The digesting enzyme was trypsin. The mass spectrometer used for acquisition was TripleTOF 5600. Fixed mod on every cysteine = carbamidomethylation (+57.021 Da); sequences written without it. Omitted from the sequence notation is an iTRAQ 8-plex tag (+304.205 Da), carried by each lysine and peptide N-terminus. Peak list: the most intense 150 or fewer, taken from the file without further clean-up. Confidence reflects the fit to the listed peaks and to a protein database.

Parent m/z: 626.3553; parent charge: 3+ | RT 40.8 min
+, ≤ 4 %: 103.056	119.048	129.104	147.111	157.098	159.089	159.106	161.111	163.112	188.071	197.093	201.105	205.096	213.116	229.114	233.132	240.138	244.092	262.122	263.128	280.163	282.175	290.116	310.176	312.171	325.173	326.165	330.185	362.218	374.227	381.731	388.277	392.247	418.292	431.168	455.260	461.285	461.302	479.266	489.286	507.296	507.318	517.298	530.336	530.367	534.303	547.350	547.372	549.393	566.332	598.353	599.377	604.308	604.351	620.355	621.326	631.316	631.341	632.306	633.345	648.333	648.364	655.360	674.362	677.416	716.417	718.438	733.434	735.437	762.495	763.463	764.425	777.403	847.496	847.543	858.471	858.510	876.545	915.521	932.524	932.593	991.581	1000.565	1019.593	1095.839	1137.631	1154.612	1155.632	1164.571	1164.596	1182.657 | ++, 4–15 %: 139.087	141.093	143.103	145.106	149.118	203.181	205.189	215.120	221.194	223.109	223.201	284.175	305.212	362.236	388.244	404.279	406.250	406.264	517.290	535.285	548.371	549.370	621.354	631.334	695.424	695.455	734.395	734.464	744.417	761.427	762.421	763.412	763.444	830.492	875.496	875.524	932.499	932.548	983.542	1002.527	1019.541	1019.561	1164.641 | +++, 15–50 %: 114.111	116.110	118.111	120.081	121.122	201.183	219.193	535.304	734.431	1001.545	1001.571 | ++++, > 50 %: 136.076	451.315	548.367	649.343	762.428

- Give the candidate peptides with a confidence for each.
  TENLLGSYFPK
Estimated probability: 99%
Lower-ranked matches: none in contention

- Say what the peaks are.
  114.111  reporter ion
116.110  reporter ion
118.111  reporter ion
121.122  reporter ion
136.076  immonium Y
244.092  int EN
305.212  intact tag
406.264  b1
451.315  y1
507.318  a2
517.290  b2-H2O
535.304  b2
548.371  y2
620.355  precursor-H2O+++
621.354  a3
631.334  b3-H2O
632.306  b3-NH3
649.343  b3
695.424  y3
734.431  a4
735.437  a4 isotope
744.417  b4-H2O
762.428  b4
858.471  b5-NH3
858.510  y4
875.524  b5
915.521  b6-NH3
932.524  b6
1001.545  b7-H2O
1002.527  b7-NH3
1019.561  b7
1164.641  b8-H2O

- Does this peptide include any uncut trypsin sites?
  None present.

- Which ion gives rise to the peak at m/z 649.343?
  The annotation at m/z 649.343 is b3, which stands for the first 3 residues (TEN), charge 1+.

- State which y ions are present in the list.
  y1, y2, y3 and y4.

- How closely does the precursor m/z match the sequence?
  The error is -6.1 ppm relative to the theoretical m/z of 626.3591.